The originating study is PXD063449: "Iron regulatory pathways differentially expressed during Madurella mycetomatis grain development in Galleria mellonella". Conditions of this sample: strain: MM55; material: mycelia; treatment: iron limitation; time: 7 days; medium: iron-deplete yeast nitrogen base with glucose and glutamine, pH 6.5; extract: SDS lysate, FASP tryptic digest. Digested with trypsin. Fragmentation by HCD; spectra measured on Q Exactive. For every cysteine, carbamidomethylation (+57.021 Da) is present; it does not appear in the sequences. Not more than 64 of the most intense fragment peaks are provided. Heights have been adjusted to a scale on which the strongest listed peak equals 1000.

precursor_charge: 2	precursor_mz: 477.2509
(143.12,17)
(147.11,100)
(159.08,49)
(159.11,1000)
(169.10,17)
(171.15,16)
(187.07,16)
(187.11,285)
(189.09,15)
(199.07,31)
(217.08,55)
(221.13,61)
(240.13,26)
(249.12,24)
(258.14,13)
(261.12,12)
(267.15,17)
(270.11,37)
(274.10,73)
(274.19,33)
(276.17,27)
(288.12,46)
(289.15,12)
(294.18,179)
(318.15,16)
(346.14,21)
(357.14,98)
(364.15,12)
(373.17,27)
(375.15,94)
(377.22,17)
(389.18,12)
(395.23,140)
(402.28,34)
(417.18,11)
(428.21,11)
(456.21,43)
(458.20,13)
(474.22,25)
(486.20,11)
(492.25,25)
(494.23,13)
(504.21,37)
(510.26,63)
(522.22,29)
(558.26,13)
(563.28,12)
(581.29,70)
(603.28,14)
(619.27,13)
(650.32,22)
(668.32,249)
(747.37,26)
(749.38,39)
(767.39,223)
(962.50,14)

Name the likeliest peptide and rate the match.
SVVSADTFK
Estimated probability: 0.99

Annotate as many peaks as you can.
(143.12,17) n/a
(147.11,100) y1
(159.08,49) int SA
(159.11,1000) a2
(169.10,17) b2-H2O
(171.15,16) n/a
(187.07,16) int AD
(187.11,285) b2
(189.09,15) int DT-CO
(199.07,31) int DT-H2O
(217.08,55) int DT
(221.13,61) int TF-CO
(240.13,26) int VSA-H2O
(249.12,24) int TF
(258.14,13) int VSA
(261.12,12) n/a
(267.15,17) n/a
(270.11,37) int ADT-H2O
(274.10,73) int SAD
(274.19,33) n/a
(276.17,27) y2-H2O
(288.12,46) int ADT
(289.15,12) n/a
(294.18,179) y2
(318.15,16) n/a
(346.14,21) int DTF-H2O
(357.14,98) n/a
(364.15,12) int DTF
(373.17,27) int VSAD
(375.15,94) int SADT
(377.22,17) y3-H2O
(389.18,12) n/a
(395.23,140) y3
(402.28,34) n/a
(417.18,11) n/a
(428.21,11) n/a
(456.21,43) n/a
(458.20,13) n/a
(474.22,25) n/a
(486.20,11) n/a
(492.25,25) y4-H2O
(494.23,13) n/a
(504.21,37) n/a
(510.26,63) y4
(522.22,29) n/a
(558.26,13) n/a
(563.28,12) y5-H2O
(581.29,70) y5
(603.28,14) n/a
(619.27,13) n/a
(650.32,22) y6-H2O
(668.32,249) y6
(747.37,26) n/a
(749.38,39) y7-H2O
(767.39,223) y7
(962.50,14) n/a